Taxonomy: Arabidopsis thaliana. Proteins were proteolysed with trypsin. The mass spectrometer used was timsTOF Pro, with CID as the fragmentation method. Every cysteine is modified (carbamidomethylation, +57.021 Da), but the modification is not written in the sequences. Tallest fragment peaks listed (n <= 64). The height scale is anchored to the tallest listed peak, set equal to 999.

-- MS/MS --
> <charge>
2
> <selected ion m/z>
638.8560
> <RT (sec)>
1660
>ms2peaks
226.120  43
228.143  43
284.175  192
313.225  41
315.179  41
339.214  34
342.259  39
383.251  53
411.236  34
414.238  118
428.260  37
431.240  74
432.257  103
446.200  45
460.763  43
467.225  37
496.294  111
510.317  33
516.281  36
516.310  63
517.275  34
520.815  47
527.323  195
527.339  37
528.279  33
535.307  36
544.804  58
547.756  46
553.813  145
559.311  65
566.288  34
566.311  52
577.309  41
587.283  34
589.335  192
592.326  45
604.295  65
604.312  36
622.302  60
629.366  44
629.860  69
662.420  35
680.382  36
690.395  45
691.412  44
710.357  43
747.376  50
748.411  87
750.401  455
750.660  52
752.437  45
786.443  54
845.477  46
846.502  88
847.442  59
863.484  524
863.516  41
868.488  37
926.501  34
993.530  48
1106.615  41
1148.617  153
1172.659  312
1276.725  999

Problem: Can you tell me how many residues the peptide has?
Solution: 11 residues in total.

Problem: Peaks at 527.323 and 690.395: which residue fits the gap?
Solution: Spacing 163.072 -> tyrosine (Y), residue mass 163.063.

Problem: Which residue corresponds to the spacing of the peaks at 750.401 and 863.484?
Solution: The peaks are 113.083 apart, matching leucine or isoleucine (L/I) with residue mass 113.084.

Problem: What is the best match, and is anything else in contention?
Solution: VADKIYGVFHK (99%)

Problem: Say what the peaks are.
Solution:
ion	m/z
y2	284.175
b4	414.238
y3	431.240
y8²⁺	496.294
b5	527.323
y9-H2O²⁺	544.804
y9²⁺	553.813
precursor-H2O²⁺	629.860
b6	690.395
y6	750.401
y7	863.484
y9	1106.615

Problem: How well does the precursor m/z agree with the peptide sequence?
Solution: The deviation from the calculated m/z of 638.8561 is -0.1 ppm.

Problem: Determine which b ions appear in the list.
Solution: b4, b5 and b6.